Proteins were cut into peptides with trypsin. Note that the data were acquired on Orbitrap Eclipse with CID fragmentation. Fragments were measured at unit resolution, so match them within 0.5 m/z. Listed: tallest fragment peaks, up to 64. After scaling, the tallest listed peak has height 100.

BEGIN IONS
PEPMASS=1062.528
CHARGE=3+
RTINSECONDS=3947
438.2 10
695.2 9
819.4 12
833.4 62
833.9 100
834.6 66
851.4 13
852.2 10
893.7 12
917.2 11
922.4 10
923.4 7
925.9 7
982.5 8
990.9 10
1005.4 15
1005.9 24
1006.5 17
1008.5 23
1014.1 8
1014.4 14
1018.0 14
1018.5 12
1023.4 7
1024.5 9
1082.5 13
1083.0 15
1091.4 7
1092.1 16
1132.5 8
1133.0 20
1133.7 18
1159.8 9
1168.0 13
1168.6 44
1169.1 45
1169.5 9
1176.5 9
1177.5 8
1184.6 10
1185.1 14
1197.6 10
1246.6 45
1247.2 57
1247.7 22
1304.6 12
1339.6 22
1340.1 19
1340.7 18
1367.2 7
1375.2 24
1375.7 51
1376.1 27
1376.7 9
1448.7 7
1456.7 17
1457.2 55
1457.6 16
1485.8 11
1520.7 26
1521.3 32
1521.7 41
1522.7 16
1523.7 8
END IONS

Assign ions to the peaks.
y4 438.2; y7 695.2; b5 819.4; b10 2+ 833.9; y9 851.4; y10 922.4; b12 2+ 925.9; b13 2+ 982.5; y18 2+ 1005.9; y11-NH3 1006.5; b14 2+ 1018.0; y11 1023.4; y20 2+ 1091.4; b16 2+ 1133.0; b17 2+ 1168.6; b8 1176.5; b8 isotope 1177.5; b19 2+ 1246.6; b23 2+ 1456.7; y16 1520.7

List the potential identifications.
[+304.2071]-DANDVWGNGK[+304.2071]PSNAQTAGVDAAYGAQ
Estimated confidence: 0.99
Alternatives: nothing close

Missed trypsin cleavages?
None were missed.

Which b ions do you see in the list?
b5, b8, b10, b12, b13, b14, b16, b17, b19 and b23.

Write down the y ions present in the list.
y4, y7, y9, y10, y11, y16, y18 and y20.

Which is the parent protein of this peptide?
Neutral metalloproteinase (KY5_0630c, A0A291Q2C1), residues 268 to 293.